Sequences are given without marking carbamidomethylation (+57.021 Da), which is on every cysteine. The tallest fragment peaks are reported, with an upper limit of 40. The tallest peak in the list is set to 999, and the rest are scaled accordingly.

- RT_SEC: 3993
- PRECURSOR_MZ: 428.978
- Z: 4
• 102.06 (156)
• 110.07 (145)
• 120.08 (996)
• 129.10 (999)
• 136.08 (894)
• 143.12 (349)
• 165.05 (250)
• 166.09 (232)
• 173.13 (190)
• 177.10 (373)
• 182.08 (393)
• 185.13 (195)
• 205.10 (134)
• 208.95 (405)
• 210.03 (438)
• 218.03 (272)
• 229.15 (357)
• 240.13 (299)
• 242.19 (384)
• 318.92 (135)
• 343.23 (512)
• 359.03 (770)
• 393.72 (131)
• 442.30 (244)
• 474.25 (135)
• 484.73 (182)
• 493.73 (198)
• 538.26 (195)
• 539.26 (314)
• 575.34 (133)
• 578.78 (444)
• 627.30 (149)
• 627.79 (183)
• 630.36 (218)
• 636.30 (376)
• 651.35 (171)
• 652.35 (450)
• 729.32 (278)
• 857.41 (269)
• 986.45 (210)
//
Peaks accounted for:
Imm-E	102.06
Imm-F	120.08
Imm-Y	136.08
y1	182.08
b2	242.19
b3	343.23
b4	442.30
y7-H2O++	484.73
y7++	493.73
y9++	578.78
y10-H2O++	627.30
y10-H2O++ isotope	627.79
y10++	636.30
y5	729.32
y6	857.41
y7	986.45
Likeliest peptide: KLTVDGLEKERDFY
Confidence: near certain
Backbone bonds with an ion: 8 of 13
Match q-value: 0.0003
Source protein: Microtubule-associated protein RP/EB family member 3 (MAPRE3, Q9UPY8)
Neutral mass: 1711.883 Da
Stretches of unproven order: K1-L2, G6-L7, E10-F13

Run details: In terms of species, the sample is from Homo sapiens. The digestion used chymotrypsin. Setup: Q Exactive Plus, HCD.